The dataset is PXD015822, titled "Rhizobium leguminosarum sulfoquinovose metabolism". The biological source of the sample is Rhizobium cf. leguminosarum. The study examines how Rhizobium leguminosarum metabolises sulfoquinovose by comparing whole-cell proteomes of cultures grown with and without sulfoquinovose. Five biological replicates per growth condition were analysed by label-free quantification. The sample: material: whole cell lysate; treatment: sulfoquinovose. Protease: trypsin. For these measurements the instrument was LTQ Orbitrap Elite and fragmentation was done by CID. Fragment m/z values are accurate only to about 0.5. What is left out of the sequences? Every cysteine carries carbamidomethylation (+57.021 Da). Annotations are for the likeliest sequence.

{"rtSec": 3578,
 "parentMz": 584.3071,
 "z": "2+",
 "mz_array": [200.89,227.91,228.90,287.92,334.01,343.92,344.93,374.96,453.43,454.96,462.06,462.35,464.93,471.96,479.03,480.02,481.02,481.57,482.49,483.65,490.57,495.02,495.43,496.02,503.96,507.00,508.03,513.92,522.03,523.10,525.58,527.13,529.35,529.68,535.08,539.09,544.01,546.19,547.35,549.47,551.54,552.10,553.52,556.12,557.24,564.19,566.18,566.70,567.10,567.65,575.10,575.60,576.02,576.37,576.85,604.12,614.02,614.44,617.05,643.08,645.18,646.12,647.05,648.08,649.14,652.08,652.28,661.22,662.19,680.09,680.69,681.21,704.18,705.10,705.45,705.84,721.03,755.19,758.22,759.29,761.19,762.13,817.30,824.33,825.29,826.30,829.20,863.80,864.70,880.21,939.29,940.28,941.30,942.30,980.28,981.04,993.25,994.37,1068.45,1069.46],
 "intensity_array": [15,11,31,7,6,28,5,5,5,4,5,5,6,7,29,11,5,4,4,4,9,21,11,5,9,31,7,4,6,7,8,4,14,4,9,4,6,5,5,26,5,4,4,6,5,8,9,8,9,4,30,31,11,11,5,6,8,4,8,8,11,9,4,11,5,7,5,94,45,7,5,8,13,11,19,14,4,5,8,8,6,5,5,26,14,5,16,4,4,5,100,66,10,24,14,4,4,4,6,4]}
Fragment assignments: y4 at 564.19 | y5 +P at 661.22 | y6 +Y at 824.33 | y7 +D at 939.29 | y8 +E at 1068.45 | y8++ at 535.08 | b2 +VE at 228.90 | b3 +D at 343.92 | b4 +Y at 507.00 | b5 +P at 604.12 | b7 +YL at 880.21 | b8 +L at 993.25 | y4-H2O at 546.19 | a2 at 200.89 | a4 at 479.03 | precursor-H2O++ at 575.60 | b4 iso1 at 508.03 | y5 iso1 at 662.19 | y6 iso1 at 825.29 | y7 iso1 at 940.28 | y8 iso1 at 1069.46
Rank 1: VEDYPYLLR
ID confidence: 98%
Alternatives: n/a
Modified residues: none
Molecular formula: C55H82N12O16
Theoretical neutral mass: 1166.5972 Da
Precursor error: +2.1 ppm
Share of listed intensity explained: 47%
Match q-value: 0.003
Residues the ladder does not order: Y6-L7